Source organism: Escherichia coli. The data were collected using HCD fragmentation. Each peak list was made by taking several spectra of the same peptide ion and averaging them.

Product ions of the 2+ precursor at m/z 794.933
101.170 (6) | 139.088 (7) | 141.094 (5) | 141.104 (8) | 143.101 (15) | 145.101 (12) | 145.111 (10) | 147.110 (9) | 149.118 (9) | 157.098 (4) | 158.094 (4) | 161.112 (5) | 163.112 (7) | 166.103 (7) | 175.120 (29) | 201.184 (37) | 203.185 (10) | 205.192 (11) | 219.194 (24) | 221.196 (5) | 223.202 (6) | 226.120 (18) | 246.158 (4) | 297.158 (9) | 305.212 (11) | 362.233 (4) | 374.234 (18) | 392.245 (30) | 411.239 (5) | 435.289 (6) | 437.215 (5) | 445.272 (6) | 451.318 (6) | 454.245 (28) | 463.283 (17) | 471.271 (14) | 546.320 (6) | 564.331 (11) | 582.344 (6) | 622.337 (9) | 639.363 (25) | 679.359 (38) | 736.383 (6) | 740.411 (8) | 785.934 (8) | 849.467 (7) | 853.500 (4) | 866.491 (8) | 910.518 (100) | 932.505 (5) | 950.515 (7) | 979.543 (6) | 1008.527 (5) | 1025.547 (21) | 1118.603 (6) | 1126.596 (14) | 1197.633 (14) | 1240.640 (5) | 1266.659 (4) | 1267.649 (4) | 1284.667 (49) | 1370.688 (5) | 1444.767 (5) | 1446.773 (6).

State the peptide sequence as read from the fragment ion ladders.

The precursor at m/z 794.933, charge 2+, has a neutral mass of 1587.851 Da.

y series, C-terminal residue first, counted from water plus a proton (19.018):
y1 175.120: +156.102 = R
y2 246.158: +71.038 = A
y4 471.271: +225.113 = a gap that could be P + Q
y6 639.363: +168.092 = a gap that could be A + P
y7 740.411: +101.048 = T
y8 853.500: +113.089 = L/I
y9 910.518: +57.018 = G
y10 1025.547: +115.029 = perhaps D
y11 1126.596: +101.049 = T
y12 1197.633: +71.037 = A
From the end of the y ladder to the whole peptide (MH+): 391.23 = S with the terminal +304.21

b series (read from the N-terminus; start 1.007, a proton):
b1 392.245: +391.238 = S with the terminal +304.21
b2 463.283: +71.038 = A
b3 564.331: +101.048 = T
b4 679.359: +115.028 = perhaps D
b5 736.383: +57.024 = G
b6 849.467: +113.084 = L/I
b7 950.515: +101.048 = T
b9 1118.603: +168.088 = a gap that could be A + P

These steps get as far as (itraq8)-SAT<gap 115.028>GLT<gap 168.088><gap 225.113>AR, leaving the gaps open. Leu and Ile weigh the same, so both are written L.

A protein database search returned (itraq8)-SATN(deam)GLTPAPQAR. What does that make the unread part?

- N(deam): calculated 115.027, observed 115.028
- PA: calculated 168.090, observed 168.088
- PQ: calculated 225.111, observed 225.113
Peptide mass: 1587.852 Da (calculated).

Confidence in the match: confident
Annotated peaks: y1-NH3 158.094, y1 175.120, PQ internal 226.120, y2 246.158, APQ internal 297.158, intact tag 305.212, b1 392.245, a2 435.289, b2-H2O 445.272, y4-NH3 454.245, b2 463.283, y4 471.271, b3-H2O 546.320, b3 564.331, y6-NH3 622.337, y6 639.363, b4 679.359, b5 736.383, y7 740.411, precursor-H2O(2+) 785.934, b6 849.467, y8 853.500, y9 910.518, b7-H2O 932.505, b7 950.515, y10-NH3 1008.527, y10 1025.547, b9 1118.603, y11 1126.596, y12 1197.633